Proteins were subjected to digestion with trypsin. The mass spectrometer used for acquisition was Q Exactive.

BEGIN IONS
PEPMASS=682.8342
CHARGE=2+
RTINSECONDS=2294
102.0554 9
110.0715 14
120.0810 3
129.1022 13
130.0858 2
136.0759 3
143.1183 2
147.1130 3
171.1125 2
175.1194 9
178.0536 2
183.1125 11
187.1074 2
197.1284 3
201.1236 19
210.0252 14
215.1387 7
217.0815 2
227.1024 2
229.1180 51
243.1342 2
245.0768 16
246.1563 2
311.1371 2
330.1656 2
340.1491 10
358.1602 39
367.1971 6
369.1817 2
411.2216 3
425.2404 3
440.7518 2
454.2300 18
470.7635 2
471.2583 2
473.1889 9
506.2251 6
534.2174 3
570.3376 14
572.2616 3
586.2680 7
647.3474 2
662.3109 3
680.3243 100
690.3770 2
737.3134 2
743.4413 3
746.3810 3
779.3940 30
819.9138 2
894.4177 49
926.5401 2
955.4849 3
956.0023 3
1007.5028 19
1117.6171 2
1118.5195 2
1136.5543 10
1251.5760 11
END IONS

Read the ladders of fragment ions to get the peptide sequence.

A neutral mass of 1363.654 Da follows from the precursor at m/z 682.8342 with charge 2+.

y ladder (C-terminus first), start = water + proton (19.018):
y1 147.1130: +128.0952 = K
y3 367.1971: +220.0841 = a gap that may be G + Y (this step gives no order)
y4 454.2300: +87.0329 = S
y6 680.3243: +226.0943 = a gap that may be E + P (this step gives no order)
y7 779.3940: +99.0697 = V
y8 894.4177: +115.0237 = D
y9 1007.5028: +113.0851 = L/I
y10 1136.5543: +129.0515 = E
y11 1251.5760: +115.0217 = D
Taking the last y ion from MH+ leaves 113.09 = L/I

Series: b; read from: N-terminus; start: a proton (1.007):
b2 229.1180: +228.1107 = a gap that may be D + L/I, or E + V, or M + P (this step gives no order)
b3 358.1602: +129.0422 = E
b5 586.2680: +228.1078 = a gap that may be D + L/I, or E + V, or M + P (this step gives no order)

So far the sequence reads LDELDV[gap 226.0943]S[gap 220.0841]K, with masses in place of the unread parts. L is written for L/I.

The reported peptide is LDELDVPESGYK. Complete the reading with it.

226.0943 = PE (calculated 226.095)
220.0841 = GY (calculated 220.085)
The peptide's calculated mass is 1363.651 Da.

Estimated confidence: 0.99
Fragment ions: 680.3243 -> y6, 229.1180 -> b2, 894.4177 -> y8, 358.1602 -> b3, 779.3940 -> y7, 1007.5028 -> y9, 201.1236 -> a2, 454.2300 -> y4, 245.0768 -> internal-DE, 129.1022 -> y1-H2O, 1251.5760 -> y11, 1136.5543 -> y10, 340.1491 -> b3-H2O, 473.1889 -> internal-DELD, 102.0554 -> imm. E, 215.1387 -> internal-EL-CO, 586.2680 -> b5, 367.1971 -> y3, 147.1130 -> y1, 197.1284 -> internal-VP, 425.2404 -> internal-LDVP, 136.0759 -> imm. Y, 534.2174 -> internal-PESGY, 662.3109 -> y6-H2O, 130.0858 -> y1-NH3, 227.1024 -> internal-PE, 243.1342 -> internal-EL, 330.1656 -> a3, 217.0815 -> internal-ES